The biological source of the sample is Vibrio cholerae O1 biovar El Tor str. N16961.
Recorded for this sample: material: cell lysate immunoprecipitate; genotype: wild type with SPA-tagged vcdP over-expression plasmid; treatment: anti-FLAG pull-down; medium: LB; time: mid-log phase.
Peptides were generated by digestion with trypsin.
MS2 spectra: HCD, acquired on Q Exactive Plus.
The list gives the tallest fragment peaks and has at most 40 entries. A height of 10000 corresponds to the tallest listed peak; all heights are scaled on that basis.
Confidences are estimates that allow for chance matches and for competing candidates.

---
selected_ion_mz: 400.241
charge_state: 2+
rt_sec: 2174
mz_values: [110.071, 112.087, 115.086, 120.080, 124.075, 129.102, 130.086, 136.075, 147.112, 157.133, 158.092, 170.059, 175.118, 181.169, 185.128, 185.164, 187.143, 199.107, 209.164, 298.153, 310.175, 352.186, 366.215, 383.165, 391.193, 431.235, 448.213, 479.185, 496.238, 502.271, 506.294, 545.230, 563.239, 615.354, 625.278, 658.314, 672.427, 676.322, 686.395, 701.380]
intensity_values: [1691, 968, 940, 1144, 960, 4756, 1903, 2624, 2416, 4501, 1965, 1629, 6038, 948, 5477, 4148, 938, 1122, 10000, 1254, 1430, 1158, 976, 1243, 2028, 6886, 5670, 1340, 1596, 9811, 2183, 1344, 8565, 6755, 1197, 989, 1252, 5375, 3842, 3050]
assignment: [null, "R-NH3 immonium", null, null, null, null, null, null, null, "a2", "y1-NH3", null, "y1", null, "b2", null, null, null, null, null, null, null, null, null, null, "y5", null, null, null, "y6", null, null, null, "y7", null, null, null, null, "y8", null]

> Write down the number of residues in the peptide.
It contains 9 residues.

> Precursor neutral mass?
798.467 Da [(m/z − 1.00728) × 2].

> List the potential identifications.
- IAIAGAAGR (0.99)

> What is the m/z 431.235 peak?
The ion y5 accounts for m/z 431.235: the last 5 residues (GAAGR), charge 1+.

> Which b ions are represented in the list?
b2.